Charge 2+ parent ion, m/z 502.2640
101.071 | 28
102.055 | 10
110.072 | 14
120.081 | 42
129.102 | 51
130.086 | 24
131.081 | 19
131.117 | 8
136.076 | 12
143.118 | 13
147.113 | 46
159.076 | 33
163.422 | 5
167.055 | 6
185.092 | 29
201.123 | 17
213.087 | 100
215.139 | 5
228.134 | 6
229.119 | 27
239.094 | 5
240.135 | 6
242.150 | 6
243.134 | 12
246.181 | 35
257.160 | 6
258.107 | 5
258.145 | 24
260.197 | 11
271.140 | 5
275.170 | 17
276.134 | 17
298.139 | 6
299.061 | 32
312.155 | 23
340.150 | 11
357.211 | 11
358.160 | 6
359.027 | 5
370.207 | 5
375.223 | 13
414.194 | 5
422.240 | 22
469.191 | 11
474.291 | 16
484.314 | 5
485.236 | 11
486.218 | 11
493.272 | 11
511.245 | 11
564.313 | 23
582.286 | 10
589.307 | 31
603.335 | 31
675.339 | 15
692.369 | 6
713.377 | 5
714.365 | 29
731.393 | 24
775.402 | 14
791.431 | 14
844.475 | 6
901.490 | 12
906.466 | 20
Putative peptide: PDVQAAFQK, 0.99
Chemical formula: C45H70N12O14
Theoretical neutral mass: 1002.5134 Da
Backbone bonds with an ion: 8 of 8
Marked peaks: {"imm. Q": 101.07, "imm. F": 120.08, "y1-18": 129.10, "y1-17": 130.09, "y1": 147.11, "a2": 185.09, "b2": 213.09, "y2-18": 257.16, "y2-17": 258.15, "QAA internal": 271.14, "y2": 275.17, "b3": 312.16, "VQAA internal": 370.21, "DVQA internal": 414.19, "y3": 422.24, "y4": 493.27, "b5": 511.25, "y5": 564.31, "b6": 582.29, "y6-17": 675.34, "y6": 692.37, "y7": 791.43, "y8": 906.47}

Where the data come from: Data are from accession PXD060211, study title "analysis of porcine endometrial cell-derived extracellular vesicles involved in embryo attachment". organism=Sus scrofa domesticus. The sample: strain: primary endometrial cells; material: extracellular vesicles from cell culture medium; medium: DMEM without fetal bovine serum. Proteolysis: trypsin. The instrument was Q Exactive.